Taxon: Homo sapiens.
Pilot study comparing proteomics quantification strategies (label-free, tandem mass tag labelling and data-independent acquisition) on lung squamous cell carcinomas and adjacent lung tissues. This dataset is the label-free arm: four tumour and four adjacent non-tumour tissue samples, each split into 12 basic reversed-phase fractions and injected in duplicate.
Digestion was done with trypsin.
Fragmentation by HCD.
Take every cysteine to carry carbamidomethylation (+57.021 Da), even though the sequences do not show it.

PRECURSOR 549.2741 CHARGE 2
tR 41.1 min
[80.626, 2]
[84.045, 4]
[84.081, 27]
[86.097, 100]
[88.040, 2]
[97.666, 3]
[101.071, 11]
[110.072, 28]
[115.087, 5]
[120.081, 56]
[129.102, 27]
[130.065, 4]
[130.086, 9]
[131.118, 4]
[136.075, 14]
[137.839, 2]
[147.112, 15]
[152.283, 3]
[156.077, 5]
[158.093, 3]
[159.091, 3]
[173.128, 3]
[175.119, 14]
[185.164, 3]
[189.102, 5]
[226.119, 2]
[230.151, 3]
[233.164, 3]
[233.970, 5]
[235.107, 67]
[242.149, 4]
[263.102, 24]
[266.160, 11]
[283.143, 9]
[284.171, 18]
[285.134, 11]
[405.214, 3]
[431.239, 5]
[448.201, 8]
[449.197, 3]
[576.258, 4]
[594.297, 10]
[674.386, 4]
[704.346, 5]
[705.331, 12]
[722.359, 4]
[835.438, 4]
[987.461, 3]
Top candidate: N[+0.9840]FIQYFHK [99%]
Theoretical neutral mass: 1096.5342 Da
Precursor mass error: -0.5 ppm
Backbone bonds with an ion: 6 of 7
Measured neutral mass: 1096.534 Da
Peaks accounted for: 84.045: immonium Q-NH3, 84.081: immonium K-NH3, 86.097: immonium L/I, 88.040: a1, 101.071: immonium Q, 110.072: immonium H, 120.081: immonium F, 129.102: y1-H2O, 130.086: y1-NH3, 136.075: immonium Y, 147.112: y1, 235.107: a2, 242.149: internal IQ, 263.102: b2, 266.160: y2-H2O, 284.171: y2, 285.134: internal FH, 405.214: internal IQY, 431.239: y3, 576.258: internal QYFH, 594.297: y4, 705.331: y5-NH3, 722.359: y5, 835.438: y6